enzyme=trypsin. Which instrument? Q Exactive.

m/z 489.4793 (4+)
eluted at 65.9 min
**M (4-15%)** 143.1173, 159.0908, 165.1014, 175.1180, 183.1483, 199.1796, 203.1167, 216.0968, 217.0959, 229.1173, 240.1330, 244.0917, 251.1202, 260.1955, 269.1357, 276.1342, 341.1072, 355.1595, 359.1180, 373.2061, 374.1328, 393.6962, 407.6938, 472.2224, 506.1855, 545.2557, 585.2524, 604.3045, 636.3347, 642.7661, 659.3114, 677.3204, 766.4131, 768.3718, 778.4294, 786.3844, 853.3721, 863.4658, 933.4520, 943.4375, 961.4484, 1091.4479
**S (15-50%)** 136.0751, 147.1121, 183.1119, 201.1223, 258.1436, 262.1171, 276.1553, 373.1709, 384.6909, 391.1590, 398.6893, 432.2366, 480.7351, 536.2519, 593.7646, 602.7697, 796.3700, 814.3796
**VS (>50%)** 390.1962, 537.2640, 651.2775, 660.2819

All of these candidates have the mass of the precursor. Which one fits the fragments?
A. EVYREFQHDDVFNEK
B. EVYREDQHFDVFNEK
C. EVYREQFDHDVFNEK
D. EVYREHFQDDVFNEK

Best fit: D

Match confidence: confident, 99%
Identified fragments:
136.0751	immonium Y
147.1121	y1
201.1223	a2
216.0968	internal QD-CO
229.1173	b2
244.0917	internal QD
258.1436	y2-H2O
262.1171	internal FN
269.1357	y4²⁺
276.1342	internal FQ
276.1553	y2
359.1180	internal QDD
373.1709	y3-NH3
390.1962	y3
391.1590	internal FQD
398.6893	b6-H2O²⁺
407.6938	b6²⁺
472.2224	b7-H2O²⁺
506.1855	internal FQDD
536.2519	b8-H2O²⁺
537.2640	y4
545.2557	b8²⁺
593.7646	b9-H2O²⁺
602.7697	b9²⁺
636.3347	y5
651.2775	b10-H2O²⁺
659.3114	b5-H2O
660.2819	b10²⁺
677.3204	b5
786.3844	a6
796.3700	b6-H2O
814.3796	b6
933.4520	a7
943.4375	b7-H2O
961.4484	b7